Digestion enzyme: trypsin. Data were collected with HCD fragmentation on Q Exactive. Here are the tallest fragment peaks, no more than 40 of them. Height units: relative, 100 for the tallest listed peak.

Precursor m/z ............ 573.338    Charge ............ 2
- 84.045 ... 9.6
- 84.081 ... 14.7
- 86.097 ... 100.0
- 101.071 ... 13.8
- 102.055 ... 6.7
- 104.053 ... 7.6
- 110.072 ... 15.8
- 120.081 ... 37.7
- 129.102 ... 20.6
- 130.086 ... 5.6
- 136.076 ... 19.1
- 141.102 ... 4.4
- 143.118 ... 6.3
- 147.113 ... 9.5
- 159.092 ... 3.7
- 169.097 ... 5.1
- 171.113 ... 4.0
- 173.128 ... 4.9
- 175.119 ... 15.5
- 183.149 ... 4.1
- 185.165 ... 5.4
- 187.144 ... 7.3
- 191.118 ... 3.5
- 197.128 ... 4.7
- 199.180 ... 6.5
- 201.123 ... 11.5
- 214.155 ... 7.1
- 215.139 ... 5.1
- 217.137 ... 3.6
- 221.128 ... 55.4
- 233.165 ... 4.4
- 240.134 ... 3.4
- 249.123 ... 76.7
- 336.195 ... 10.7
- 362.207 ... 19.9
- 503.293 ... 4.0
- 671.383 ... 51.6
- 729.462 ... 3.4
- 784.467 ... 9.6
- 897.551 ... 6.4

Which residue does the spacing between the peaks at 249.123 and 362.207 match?
Difference 113.084, in line with leucine or isoleucine (L/I) (residue mass 113.084).

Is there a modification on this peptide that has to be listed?
No modification to report.

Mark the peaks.
imm(L/I)	86.097
imm(F)	120.081
internal-PA-CO	141.102
internal-PA	169.097
internal-TV-CO	173.128
y1+	175.119
internal-TV	201.123
a2+	221.128
internal-PAA	240.134
b2+	249.123
y7++	336.195
b3+	362.207
y5+	503.293
y7+	671.383
y8+	784.467
y9+	897.551

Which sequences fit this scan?
TFILPAAGTVR
Assignment confidence: 99%